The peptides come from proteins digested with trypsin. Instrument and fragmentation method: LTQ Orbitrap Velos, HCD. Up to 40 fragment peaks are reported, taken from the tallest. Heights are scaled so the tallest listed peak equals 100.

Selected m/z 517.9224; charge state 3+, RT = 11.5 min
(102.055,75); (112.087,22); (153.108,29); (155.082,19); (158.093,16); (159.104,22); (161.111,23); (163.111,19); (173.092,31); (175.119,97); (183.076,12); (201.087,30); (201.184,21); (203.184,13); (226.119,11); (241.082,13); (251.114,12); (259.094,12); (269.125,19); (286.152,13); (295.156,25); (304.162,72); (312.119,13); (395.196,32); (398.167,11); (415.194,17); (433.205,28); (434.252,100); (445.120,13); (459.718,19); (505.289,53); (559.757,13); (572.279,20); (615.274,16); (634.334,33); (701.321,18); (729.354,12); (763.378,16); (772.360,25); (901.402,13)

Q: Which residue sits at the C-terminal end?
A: Residue: arginine (R).

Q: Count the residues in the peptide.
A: Its length is 10 residues.

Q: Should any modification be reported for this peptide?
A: Yes, namely an iTRAQ 8-plex tag on the N-terminus.

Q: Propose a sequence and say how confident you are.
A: (+304.21)-EAEEAEREER - near certain, 99%

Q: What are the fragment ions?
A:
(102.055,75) [imm. E]; (112.087,22) [imm. R-NH3]; (153.108,29) [none]; (155.082,19) [none]; (158.093,16) [y1-NH3]; (159.104,22) [none]; (161.111,23) [none]; (163.111,19) [none]; (173.092,31) [int. AE-CO]; (175.119,97) [y1]; (183.076,12) [int. AE-H2O]; (201.087,30) [int. AE]; (201.184,21) [none]; (203.184,13) [none]; (226.119,11) [none]; (241.082,13) [int. EE-H2O]; (251.114,12) [none]; (259.094,12) [int. EE]; (269.125,19) [none]; (286.152,13) [y2-H2O]; (295.156,25) [y4^2]; (304.162,72) [y2]; (312.119,13) [none]; (395.196,32) [y6^2]; (398.167,11) [none]; (415.194,17) [y3-H2O]; (433.205,28) [y3]; (434.252,100) [b1]; (445.120,13) [none]; (459.718,19) [y7^2]; (505.289,53) [b2]; (559.757,13) [y9^2]; (572.279,20) [y4-NH3]; (615.274,16) [none]; (634.334,33) [b3]; (701.321,18) [y5-NH3]; (729.354,12) [none]; (763.378,16) [b4]; (772.360,25) [y6-NH3]; (901.402,13) [y7-NH3]

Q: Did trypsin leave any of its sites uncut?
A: 1: after R7.

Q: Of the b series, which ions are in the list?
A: b1, b2, b3 and b4.

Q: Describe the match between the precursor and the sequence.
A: m/z calculated: 517.9233. Resulting error: -1.6 ppm.